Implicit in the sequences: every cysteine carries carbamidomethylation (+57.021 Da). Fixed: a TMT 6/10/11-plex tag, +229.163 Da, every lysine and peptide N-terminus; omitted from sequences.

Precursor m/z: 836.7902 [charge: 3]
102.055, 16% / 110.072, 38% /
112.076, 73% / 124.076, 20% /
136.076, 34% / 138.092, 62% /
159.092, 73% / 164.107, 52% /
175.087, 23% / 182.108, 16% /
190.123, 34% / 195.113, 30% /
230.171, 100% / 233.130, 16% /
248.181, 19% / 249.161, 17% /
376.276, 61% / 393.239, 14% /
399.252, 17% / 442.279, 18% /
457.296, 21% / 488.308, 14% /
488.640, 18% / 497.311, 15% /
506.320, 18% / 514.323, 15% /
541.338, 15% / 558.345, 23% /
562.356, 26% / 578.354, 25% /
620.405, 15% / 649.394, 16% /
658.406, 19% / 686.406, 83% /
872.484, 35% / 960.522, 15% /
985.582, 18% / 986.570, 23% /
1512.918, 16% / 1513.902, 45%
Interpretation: INTQWLLTSGTTEANAW(+15.99)K
Estimated confidence: 0.40
Assignments: 376.276 is y1, 578.354 is y2, 649.394 is y3, 457.296 is b2, 558.345 is b3, 686.406 is b4, 872.484 is b5, 985.582 is b6, 658.406 is a4, 102.055 is Imm-E, 159.092 is Imm-W, 230.171 is intact tag

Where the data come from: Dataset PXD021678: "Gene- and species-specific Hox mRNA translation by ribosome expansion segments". The material is from Mus musculus. The study asks how a stem-loop in the 5' UTR of mouse Hoxa9 mRNA recruits ribosomes through rRNA expansion segment ES9S. RNA-protein complexes were pulled down with 4xS1m-aptamer fusion RNAs (Hoxa9 elements P3 and P4 in C3H/10T1/2 cell lysate; Hoxa9 IRES180 and an unrelated viral IRES in E11.5 embryo lysate) against an aptamer-only control, and quantified by TMT 6plex. Recorded for this sample: strain: C3H/10T1/2; material: cell lysate; extract: 4xS1m aptamer RNA pulldown, RNase A eluate. The protease here was trypsin. Instrument: LTQ Orbitrap Elite, HCD.